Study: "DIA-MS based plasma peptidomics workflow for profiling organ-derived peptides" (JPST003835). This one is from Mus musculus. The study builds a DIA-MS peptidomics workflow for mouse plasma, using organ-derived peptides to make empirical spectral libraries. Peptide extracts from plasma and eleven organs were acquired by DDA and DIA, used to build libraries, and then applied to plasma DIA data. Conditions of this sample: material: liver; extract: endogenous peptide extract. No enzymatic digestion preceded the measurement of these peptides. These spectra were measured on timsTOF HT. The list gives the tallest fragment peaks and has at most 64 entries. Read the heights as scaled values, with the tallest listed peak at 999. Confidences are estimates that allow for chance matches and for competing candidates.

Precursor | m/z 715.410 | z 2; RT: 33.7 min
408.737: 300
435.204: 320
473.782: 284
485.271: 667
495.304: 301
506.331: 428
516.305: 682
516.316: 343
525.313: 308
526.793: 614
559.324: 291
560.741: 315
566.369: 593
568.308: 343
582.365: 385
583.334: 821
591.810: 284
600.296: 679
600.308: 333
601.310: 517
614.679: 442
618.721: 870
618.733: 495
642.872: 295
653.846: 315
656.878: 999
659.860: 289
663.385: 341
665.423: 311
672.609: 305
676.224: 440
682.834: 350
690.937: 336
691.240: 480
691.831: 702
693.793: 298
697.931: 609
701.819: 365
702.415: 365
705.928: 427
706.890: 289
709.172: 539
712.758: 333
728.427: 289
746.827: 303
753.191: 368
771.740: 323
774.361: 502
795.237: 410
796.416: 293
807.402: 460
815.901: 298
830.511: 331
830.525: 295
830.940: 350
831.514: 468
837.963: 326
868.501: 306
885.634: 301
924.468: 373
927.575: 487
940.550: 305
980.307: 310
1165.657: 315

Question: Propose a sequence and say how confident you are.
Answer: NKELDPVQKLFV
Certainty: 0.99
Next best: none close

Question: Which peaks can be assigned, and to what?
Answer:
b11++: 656.878
b10++: 583.334
b5: 600.296
b4: 485.271
b9++: 526.793
internal PVQKL: 566.369
y4: 506.331
b8: 924.468
y7: 830.511
b10: 1165.657
b7: 796.416
parent-NH3++: 706.890

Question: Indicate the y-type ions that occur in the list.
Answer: y4 and y7.